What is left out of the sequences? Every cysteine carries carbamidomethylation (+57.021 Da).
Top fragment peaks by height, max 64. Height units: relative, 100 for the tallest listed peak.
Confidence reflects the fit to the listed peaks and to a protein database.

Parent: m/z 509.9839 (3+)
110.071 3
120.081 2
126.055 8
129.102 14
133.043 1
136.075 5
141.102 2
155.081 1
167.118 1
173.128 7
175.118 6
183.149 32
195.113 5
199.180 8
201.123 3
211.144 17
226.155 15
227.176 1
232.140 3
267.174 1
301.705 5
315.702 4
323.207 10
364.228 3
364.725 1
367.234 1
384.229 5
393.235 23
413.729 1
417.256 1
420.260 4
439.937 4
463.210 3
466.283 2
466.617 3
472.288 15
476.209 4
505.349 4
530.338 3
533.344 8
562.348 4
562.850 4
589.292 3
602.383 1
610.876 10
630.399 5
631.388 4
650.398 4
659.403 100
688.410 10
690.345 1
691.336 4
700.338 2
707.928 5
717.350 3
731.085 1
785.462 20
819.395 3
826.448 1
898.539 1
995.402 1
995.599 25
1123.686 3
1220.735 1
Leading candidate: LPPPKPLPGTLK[GG]R (confidence 99%)
Elemental formula: C71H122N20O17
Matched intensity: 78%
Bond coverage: 12 of 12
Source protein: Disintegrin and metalloproteinase domain-containing protein 10 (Adam10, O35598)
Position in protein: 711-723
Taxon: Mus musculus
Order taken from the database: none
Assignments:
175.118 y_1
417.256 y_2
530.338 y_3
631.388 y_4
688.410 y_5
785.462 y_6
393.235 y_6 2+
898.539 y_7
995.599 y_8
1123.686 y_9
562.348 y_9 2+
1220.735 y_10
610.876 y_10 2+
659.403 y_11 2+
439.937 y_11 3+
707.928 y_12 2+
472.288 y_12 3+
211.144 b_2
533.344 b_5
267.174 b_5 2+
630.399 b_6
315.702 b_6 2+
384.229 y_6-H2O 2+
650.398 y_11-H2O 2+
183.149 a_2
505.349 a_5
155.081 int. PG
167.118 int. PP-CO
195.113 int. PP
226.155 int. PK
323.207 int. PPK
420.260 int. PPPK
562.850 y_9 2+ isotope

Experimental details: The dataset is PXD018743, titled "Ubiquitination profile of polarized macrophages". Sample source (organism): Mus musculus. Experimental condition: material: macrophages; treatment: interleukin-4; extract: K-ε-GG ubiquitin remnant peptide enrichment. Protein cleavage by trypsin. Peptides were fragmented with HCD and the spectra were recorded on Q Exactive.